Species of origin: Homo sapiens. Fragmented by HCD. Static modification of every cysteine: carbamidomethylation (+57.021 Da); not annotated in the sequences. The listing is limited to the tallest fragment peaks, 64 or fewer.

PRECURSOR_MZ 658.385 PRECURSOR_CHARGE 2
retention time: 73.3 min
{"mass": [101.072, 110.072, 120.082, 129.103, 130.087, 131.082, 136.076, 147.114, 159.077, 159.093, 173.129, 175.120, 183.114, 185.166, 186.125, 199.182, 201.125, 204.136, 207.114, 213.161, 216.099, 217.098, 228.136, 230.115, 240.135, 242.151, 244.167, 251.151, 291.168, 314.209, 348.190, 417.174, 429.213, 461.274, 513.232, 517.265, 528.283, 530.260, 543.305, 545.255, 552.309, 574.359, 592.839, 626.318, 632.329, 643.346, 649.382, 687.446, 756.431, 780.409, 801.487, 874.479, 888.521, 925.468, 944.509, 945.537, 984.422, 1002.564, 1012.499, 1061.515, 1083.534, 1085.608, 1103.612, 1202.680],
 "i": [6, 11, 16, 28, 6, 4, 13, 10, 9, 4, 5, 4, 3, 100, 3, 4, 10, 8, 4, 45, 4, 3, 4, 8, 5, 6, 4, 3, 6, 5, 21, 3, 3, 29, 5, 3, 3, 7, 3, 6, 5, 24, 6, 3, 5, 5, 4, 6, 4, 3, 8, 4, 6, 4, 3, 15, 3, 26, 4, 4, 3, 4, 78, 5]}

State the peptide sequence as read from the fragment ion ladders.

The 2+ precursor ion, m/z 658.385, has neutral mass 1314.755 Da.

Series: y; read from: C-terminus; start: water plus a proton (19.018):
y1 147.114: +128.096 = K
y2 204.136: +57.022 = G
y3 291.168: +87.032 = S
y4 348.190: +57.022 = G
y5 461.274: +113.084 = L/I
y6 574.359: +113.085 = L/I
y7 687.446: +113.087 = L/I
y8 801.487: +114.041 = N
y9 888.521: +87.034 = S
y10 945.537: +57.016 = G
y11 1002.564: +57.027 = G
y12 1103.612: +101.048 = T
y13 1202.680: +99.068 = V
MH+ minus the last y ion: 113.08 = L/I

For the b series, read from the N-terminus and start from a proton (1.007):
b2 213.161: +212.154 = a gap (could be L/I + V, in either order)
b3 314.209: +101.048 = T

Peptide matched to the spectrum: IVTGGSNIILGSGK, computed mass 1314.751 Da. Telling L from I takes more than these masses.

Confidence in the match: 0.99
Ion assignments:
* 129.103 = y1-18
* 130.087 = y1-17
* 131.082 = internal TG-28
* 147.114 = y1
* 159.077 = internal TG
* 173.129 = internal VT-28
* 183.114 = internal VT-18
* 185.166 = a2
* 186.125 = y2-18
* 201.125 = internal VT
* 204.136 = y2
* 213.161 = b2
* 216.099 = internal TGG
* 228.136 = internal NI
* 291.168 = y3
* 314.209 = b3
* 348.190 = y4
* 461.274 = y5
* 543.305 = y12-18^2
* 552.309 = y12^2
* 574.359 = y6
* 592.839 = y13-18^2
* 649.382 = parent-18^2
* 687.446 = y7
* 801.487 = y8
* 888.521 = y9
* 945.537 = y10
* 1002.564 = y11
* 1085.608 = y12-18
* 1103.612 = y12
* 1202.680 = y13